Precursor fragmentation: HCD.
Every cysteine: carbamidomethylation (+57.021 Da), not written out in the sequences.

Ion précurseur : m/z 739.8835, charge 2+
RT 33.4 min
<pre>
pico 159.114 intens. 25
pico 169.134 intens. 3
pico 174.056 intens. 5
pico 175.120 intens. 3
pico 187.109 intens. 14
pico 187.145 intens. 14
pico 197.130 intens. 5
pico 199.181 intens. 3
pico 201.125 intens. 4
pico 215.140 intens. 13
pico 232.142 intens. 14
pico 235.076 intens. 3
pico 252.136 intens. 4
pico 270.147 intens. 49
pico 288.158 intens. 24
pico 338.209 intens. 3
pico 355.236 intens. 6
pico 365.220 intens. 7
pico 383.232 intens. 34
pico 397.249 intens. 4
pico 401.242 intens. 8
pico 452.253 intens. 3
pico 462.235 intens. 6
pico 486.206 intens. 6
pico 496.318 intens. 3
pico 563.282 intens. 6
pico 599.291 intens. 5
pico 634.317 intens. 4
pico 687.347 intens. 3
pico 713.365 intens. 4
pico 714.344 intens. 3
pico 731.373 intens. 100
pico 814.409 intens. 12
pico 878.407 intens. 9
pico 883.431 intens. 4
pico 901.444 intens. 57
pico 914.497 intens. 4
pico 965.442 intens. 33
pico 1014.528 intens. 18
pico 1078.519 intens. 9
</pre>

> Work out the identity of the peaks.
mz,ion
175.120,y1
232.142,y2
462.235,y4
563.282,y5
634.317,y6
731.373,y7
878.407,y8
965.442,y9
1078.519,y10
187.109,b2
288.158,b3
401.242,b4
713.365,y7-18
714.344,y7-17
814.409,y8-64
901.444,y9-64
1014.528,y10-64
270.147,b3-18
383.232,b4-18
496.318,b5-18
159.114,a2
187.145,internal TL-28
197.130,internal TL-18
201.125,internal VT
215.140,internal TL
235.076,internal SM(ox)

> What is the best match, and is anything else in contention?
SVTLISM(ox)PATTEGR, 99%

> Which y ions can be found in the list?
y1, y2, y4, y5, y6, y7, y8, y9 and y10.

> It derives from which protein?
LIM domain kinase 2 (LIMK2, P53671), residues 149 to 162.

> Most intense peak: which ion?
You are looking at y7 at m/z 731.373, which corresponds to the last 7 residues (PATTEGR), charge 1+.

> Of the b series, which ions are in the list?
b2, b3 and b4.